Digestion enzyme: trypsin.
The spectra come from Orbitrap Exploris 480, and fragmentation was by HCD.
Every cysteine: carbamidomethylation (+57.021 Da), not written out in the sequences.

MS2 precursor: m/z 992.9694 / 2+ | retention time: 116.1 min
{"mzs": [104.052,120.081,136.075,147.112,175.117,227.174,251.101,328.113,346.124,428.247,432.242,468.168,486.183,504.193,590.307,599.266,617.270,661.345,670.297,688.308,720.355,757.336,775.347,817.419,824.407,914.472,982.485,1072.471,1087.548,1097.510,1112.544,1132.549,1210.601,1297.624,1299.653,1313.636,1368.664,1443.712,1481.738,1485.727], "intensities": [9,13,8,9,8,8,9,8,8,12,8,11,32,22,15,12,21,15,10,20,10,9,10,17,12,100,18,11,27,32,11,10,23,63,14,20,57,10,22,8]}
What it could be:
1. N(deam)TESALASLDSAYASADVAK: 99%
Modified residues: deamidation on N1
Elemental formula: C83H133N21O35
Precursor mass error: -1.5 ppm
Share of listed intensity explained: 60%
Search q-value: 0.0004
Precursor neutral mass: 1983.924 Da
Order not shown by the fragments: N1-E3, S4-A5, S11-A12, S15-A16, D17-A19
Assignments:
ion	m/z
imm. Y	136.075
y_1	147.112
b_3-H2O	328.113
b_3	346.124
y_4	432.242
b_5-H2O	486.183
b_5	504.193
y_6	590.307
b_6-H2O	599.266
b_6	617.270
y_7	661.345
b_7-H2O	670.297
b_7	688.308
b_8-H2O	757.336
b_8	775.347
y_8	824.407
y_10	982.485
b_11-H2O	1072.471
y_11	1097.510
y_12	1210.601
y_13	1297.624
y_14	1368.664
y_15	1481.738